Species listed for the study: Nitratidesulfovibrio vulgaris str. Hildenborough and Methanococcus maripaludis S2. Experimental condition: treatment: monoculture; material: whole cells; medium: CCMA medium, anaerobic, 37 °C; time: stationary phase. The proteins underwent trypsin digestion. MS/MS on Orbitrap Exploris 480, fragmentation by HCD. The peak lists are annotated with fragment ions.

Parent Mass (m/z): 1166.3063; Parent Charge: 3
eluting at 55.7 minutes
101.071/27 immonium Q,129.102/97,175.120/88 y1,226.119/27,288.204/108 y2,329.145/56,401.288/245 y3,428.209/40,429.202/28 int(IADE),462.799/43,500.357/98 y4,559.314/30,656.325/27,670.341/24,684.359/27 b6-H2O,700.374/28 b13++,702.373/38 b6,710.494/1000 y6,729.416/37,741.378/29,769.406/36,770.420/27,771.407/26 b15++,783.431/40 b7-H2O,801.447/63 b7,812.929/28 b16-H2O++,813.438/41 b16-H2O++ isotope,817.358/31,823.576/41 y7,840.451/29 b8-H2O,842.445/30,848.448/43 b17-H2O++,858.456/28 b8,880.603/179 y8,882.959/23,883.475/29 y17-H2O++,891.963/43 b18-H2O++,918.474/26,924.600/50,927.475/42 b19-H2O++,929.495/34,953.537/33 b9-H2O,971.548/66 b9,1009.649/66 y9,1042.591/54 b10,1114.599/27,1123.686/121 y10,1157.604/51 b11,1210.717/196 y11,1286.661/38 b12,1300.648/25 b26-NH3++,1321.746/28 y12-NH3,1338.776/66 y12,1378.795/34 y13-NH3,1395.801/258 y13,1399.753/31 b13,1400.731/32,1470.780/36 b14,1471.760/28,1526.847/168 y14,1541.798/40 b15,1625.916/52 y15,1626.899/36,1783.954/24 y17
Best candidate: ELKTTEVGIADELAATASAVMGQSNEGIPLVIIR (high)
Mods: none; Formula: C151H258N40O52S; Error: +13.6 ppm; Bond coverage: 25 of 33; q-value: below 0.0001; Taxon: Methanococcus maripaludis; Order taken from the database: E1-E6, T16-A17, S18-A19, P29-L30